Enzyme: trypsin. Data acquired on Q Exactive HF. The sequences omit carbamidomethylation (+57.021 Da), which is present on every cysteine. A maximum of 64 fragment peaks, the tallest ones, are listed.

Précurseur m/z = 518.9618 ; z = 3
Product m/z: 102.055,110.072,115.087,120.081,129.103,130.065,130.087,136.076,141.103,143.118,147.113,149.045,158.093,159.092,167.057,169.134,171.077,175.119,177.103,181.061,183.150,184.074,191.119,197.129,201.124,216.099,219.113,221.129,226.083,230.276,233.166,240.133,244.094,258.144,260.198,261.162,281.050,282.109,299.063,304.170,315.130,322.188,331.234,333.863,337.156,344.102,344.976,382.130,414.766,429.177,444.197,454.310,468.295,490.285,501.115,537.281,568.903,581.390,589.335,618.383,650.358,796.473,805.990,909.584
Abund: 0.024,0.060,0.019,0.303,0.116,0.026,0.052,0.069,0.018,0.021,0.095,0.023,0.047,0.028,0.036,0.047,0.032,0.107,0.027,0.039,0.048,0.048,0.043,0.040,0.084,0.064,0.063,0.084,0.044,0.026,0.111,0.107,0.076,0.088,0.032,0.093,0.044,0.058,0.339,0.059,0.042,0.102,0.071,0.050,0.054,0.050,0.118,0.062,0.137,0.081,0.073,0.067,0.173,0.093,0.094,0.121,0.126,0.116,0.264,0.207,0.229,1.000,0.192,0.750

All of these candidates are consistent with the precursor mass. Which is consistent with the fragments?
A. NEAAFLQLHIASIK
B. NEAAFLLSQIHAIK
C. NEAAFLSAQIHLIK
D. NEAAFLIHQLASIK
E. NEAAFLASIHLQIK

The peptide is NEAAFLLSQIHAIK (B). The b and y ions that match come to 4 for A, 7 for B, 4 for C, 5 for D and 4 for E.

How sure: near certain, 99%
Fragment annotation: y_7 (796.473) | immonium F (120.081) | y_4 (468.295) | y_1-H2O (129.103) | int. IHA (322.188) | y_1 (147.113) | b_2 (244.094) | y_3 (331.234) | a_2 (216.099) | immonium H (110.072) | y_1-NH3 (130.087) | b_2-H2O (226.083) | b_3 (315.130) | y_2 (260.198) | immonium E (102.055)